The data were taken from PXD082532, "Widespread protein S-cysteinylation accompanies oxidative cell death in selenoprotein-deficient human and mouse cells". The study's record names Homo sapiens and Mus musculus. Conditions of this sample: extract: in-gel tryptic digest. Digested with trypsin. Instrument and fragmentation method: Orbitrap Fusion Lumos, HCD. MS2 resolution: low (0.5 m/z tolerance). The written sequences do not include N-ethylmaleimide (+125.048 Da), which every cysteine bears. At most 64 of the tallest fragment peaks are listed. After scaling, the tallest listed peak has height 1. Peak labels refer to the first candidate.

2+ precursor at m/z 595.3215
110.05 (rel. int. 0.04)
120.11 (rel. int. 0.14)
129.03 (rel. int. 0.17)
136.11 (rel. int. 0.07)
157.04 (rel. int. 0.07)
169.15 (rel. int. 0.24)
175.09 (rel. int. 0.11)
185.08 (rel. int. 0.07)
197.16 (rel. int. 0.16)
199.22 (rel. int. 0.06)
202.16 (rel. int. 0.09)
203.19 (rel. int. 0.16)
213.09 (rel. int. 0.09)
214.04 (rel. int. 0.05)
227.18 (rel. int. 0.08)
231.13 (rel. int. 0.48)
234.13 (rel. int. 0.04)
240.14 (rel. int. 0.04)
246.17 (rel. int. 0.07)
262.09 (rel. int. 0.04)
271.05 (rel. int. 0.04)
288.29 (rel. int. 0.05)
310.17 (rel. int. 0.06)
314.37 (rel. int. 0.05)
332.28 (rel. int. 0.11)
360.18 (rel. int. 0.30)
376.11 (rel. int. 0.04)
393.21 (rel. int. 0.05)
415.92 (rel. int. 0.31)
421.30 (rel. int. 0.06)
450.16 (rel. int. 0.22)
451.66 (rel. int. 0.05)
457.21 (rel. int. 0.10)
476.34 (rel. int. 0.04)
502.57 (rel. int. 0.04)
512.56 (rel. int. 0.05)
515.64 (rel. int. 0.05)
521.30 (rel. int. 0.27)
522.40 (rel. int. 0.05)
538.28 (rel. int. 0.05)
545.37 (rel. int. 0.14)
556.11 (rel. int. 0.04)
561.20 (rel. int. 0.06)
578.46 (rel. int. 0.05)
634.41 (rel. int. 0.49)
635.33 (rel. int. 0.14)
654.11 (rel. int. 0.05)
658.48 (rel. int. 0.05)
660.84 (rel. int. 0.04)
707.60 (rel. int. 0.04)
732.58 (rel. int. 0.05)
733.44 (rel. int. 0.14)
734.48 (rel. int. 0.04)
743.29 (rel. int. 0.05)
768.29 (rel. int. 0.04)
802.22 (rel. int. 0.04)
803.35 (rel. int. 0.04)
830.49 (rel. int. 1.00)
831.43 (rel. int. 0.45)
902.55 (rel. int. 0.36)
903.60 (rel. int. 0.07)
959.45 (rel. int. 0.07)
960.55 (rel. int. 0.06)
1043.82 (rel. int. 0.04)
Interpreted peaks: y1 +R 175.09; y2 +A 246.17; y3 +F 393.21; y4 +G 450.16; y5 +A 521.30; y6 +L 634.41; y7 +V 733.44; y8 +P 830.49; y8++ 415.92; y9 +E 959.45; b2 +(+26)-FG 231.13; b3 +E 360.18; b4 +P 457.21; y1-H2O 157.04; y3-NH3 376.11; b2-H2O 213.09; b5-H2O 538.28; a2 203.19; a3 332.28; imm. F 120.11; y5 M+1 522.40; y6 M+1 635.33; y7 M+1 734.48; y8 M+1 831.43; y9 M+1 960.55
Putative IDs:
1. (+26)-FGEPVLAGFAR, probability 75%
2. something unlisted, probability 25%
Measured neutral mass: 1188.628 Da